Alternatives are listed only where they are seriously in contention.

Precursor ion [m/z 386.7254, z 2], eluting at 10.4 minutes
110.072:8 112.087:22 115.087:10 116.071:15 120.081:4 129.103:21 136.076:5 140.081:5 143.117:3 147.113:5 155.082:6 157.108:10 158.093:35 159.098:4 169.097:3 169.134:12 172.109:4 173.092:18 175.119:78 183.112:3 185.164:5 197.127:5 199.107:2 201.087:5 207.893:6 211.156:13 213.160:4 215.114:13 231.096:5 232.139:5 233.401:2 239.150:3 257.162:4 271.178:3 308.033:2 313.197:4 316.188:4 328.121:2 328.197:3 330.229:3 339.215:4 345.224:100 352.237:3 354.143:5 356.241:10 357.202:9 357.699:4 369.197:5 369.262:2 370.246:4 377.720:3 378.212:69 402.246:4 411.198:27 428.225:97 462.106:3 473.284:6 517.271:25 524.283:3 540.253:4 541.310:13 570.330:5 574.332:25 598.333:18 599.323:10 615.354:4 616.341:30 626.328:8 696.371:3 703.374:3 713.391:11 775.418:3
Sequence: RVGDLGR 99%
Modifications: none | Calculated monoisotopic mass: 771.4351 Da | Error: +1.4 ppm | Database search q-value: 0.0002 | Neutral mass: 771.436 Da
Fragment ions:
y3	345.224
b4	428.225
y1	175.119
prec-NH3^2+	378.212
y1-NH3	158.093
y6	616.341
b4-NH3	411.198
y5	517.271
R-NH3 immonium	112.087
b6	598.333
b5	541.310
y2-NH3	215.114
y6-NH3	599.323
y1-H2O	157.108
y2	232.139
b3	313.197
y1-NH3 isotope	159.098
b2-NH3	239.150
y3-NH3	328.197
prec-H2O^2+	377.720
b5-NH3	524.283

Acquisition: Enzyme used for proteolysis: trypsin. Run on Q Exactive, fragmented with HCD.